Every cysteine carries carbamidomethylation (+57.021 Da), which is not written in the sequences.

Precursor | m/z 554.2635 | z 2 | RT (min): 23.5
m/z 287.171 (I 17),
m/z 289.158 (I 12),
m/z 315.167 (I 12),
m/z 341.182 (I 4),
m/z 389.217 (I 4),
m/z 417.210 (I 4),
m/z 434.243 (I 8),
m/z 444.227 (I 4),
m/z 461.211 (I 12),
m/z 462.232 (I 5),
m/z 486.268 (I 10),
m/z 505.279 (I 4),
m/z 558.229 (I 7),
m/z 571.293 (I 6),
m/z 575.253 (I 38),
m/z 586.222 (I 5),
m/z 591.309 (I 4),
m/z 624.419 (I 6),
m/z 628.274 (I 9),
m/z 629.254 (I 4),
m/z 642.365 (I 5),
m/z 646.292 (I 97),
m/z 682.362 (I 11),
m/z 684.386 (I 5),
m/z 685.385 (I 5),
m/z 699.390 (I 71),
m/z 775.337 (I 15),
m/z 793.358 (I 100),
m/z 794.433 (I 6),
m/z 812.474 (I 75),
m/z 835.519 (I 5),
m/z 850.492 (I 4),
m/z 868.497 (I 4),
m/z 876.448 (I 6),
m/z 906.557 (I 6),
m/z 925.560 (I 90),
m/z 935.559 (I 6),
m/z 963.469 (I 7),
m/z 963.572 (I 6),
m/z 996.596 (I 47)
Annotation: 289.158 [y2 +NR] | 461.211 [y4 +GD] | 575.253 [y5 +N] | 646.292 [y6 +A] | 793.358 [y7 +F] | 963.469 [y9 +GL] | 315.167 [b4] | 462.232 [b5 +F] | 558.229 [y5-NH3] | 628.274 [y6-H2O] | 444.227 [b5-H2O] | 287.171 [a4] | 434.243 [a5] | 389.217 [internal-GLFA]
Top hit: SGGLFANGDNR
Probability: 99%
Molecular formula: C45H70N16O17
Mass error: +1.8 ppm
Matched intensity: 45%
Bonds covered: 6 of 10
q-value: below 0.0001
From protein: TonB-dependent receptor (CCNA_03574, A0A0H3CDQ6)
Position in protein: 490-500
Precursor neutral mass: 1106.512 Da
Order taken from the database: S1-G2, G3-L4, G8-D9, N10-R11

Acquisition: Sample from Caulobacter vibrioides NA1000. Sample details: strain: NA1000; material: whole cells. The peptides result from digestion with trypsin. The peptides were measured on timsTOF Pro.